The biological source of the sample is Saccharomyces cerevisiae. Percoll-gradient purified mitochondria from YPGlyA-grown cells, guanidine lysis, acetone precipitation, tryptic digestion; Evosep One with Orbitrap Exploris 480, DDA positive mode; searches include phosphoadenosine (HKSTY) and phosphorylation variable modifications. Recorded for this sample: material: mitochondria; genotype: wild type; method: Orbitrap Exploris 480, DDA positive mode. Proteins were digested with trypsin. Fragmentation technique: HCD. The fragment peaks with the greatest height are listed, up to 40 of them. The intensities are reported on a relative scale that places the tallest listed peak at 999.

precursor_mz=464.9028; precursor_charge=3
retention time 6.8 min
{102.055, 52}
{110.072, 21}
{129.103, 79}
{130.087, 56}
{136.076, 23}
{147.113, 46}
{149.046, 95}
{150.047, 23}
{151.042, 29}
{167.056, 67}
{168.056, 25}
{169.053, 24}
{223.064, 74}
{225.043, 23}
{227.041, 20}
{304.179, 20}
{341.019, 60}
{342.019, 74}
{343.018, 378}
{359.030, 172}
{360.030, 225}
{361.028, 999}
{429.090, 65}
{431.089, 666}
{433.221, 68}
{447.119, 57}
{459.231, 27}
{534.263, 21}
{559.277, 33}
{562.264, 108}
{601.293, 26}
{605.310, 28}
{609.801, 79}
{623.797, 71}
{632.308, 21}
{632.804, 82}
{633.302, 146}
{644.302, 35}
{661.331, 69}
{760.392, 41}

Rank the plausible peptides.
RFEEAVDRNEK
P(correct): 99%

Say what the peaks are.
147.113 = y1 +K | 661.331 = y5 | 760.392 = y6 +V | 304.179 = b2 +RF | 433.221 = b3 +E | 562.264 = b4 +E | 633.302 = b5 +A | 559.277 = b9 2+ | 623.797 = b10 2+ +E | 129.103 = y1-H2O | 130.087 = y1-NH3 | 644.302 = y5-NH3 | 605.310 = a5 | 459.231 = parent-NH3 3+ | 102.055 = E immonium

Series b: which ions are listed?
b2, b3, b4, b5, b9 and b10.